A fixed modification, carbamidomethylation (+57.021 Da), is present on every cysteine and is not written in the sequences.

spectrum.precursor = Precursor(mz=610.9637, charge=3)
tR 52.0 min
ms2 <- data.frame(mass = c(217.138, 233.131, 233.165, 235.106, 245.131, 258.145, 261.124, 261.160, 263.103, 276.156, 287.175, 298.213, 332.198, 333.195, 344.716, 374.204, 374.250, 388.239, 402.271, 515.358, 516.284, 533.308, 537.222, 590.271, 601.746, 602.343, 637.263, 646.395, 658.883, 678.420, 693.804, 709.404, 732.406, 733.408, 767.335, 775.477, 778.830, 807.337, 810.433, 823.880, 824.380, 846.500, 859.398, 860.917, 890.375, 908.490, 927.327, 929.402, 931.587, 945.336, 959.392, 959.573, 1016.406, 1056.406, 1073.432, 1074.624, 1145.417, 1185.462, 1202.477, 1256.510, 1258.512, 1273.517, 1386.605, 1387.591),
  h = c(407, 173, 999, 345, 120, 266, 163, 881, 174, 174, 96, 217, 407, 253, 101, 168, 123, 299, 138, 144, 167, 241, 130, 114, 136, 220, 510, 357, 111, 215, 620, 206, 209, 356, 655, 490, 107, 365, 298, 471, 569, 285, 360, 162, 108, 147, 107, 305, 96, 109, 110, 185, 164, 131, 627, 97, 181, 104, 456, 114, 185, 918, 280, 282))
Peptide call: IALFIAEGGPECFQEK and a sodium ion in place of a proton (+21.982 Da), position not fixed by the fragments
Estimated confidence: good
Peak identities:
276.156 → y2 +EK
959.392 → y7
1016.406 → y8 +G
1073.432 → y9 +G
537.222 → y9^2
1202.477 → y10 +E
601.746 → y10^2
1273.517 → y11 +A
637.263 → y11^2
1386.605 → y12 +I
693.804 → y12^2
767.335 → y13^2 +F
823.880 → y14^2 +L
859.398 → y15^2 +A
298.213 → b3 +IAL
258.145 → y2-18
1056.406 → y9-17
1185.462 → y10-17
332.198 → internal ALF
824.380 → y14^2 isotope

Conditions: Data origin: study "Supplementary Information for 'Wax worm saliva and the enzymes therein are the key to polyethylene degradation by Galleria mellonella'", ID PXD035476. Sample source (organism): Galleria mellonella. Sample details: material: saliva; time: larva; medium: beeswax. The enzyme used for digestion was trypsin. Instrument used: Q Exactive HF.